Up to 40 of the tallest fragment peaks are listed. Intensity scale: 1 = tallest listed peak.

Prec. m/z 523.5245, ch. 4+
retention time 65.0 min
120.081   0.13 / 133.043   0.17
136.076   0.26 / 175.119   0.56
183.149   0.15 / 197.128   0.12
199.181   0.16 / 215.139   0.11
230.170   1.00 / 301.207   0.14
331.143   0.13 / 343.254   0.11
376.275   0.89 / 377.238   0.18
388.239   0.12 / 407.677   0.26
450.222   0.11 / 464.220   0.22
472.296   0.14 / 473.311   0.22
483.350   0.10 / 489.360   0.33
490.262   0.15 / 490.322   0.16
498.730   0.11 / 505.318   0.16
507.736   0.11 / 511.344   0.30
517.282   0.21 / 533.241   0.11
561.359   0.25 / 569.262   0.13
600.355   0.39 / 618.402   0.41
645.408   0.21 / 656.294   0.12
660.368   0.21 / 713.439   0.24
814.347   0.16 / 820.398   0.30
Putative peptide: HFRDEELSC(+57.02)SVLELK(+229.16) [good, 90%]
Formula: C88[13C]4H148N23[15N]O29S
Calculated monoisotopic mass: 2090.0669 Da
Error: +0.9 ppm
Intensity explained: 41%
Order taken from the database: H1-E6, C9-L12
Annotation:
- 376.275: y1 +K(+229.16)
- 489.360: y2 +L
- 618.402: y3 +E
- 814.347: b6
- 407.677: b6++
- 464.220: b7++ +L
- 507.736: b8++ +S
- 498.730: b8-H2O++
- 120.081: F immonium
- 133.043: C(cam) immonium
- 230.170: tag ion

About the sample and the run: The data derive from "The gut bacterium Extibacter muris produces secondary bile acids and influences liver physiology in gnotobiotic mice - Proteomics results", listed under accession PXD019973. The sample was prepared from Mus musculus. The sample: material: liver. Digestion was done with trypsin. Instrument used: Q Exactive HF.